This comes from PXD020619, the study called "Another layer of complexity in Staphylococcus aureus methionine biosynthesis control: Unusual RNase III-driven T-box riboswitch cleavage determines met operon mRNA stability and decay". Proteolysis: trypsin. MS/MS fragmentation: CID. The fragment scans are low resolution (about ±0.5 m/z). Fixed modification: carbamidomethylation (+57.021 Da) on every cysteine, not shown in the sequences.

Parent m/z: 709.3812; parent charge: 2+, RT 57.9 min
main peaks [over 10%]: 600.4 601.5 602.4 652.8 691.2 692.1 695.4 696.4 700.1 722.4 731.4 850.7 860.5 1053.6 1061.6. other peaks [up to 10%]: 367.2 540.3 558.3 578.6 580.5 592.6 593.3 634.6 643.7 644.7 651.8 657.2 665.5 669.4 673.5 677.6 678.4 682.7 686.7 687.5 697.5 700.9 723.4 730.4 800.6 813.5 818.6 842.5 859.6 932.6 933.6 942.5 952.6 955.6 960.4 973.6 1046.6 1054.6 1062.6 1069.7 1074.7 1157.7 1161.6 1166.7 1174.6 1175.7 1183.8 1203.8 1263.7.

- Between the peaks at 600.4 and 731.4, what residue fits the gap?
  Subtraction gives 131.0, which matches the residue mass of methionine (M) (131.0).

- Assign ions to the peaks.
  367.2 = y3, 600.4 = y5, 731.4 = y6, 860.5 = y7, 973.6 = y8, 1074.7 = y9, 1203.8 = y10, 602.4 = y10^2+, 652.8 = y11^2+, 558.3 = b5, 687.5 = b6, 818.6 = b7, 1263.7 = b11, 842.5 = y7-H2O, 955.6 = y8-H2O, 540.3 = b5-H2O, 669.4 = b6-H2O, 700.1 = p-H2O^2+

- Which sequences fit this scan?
  LTETLEMPK(+8)PDK(+8), probability 0.99

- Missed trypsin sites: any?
  None were missed.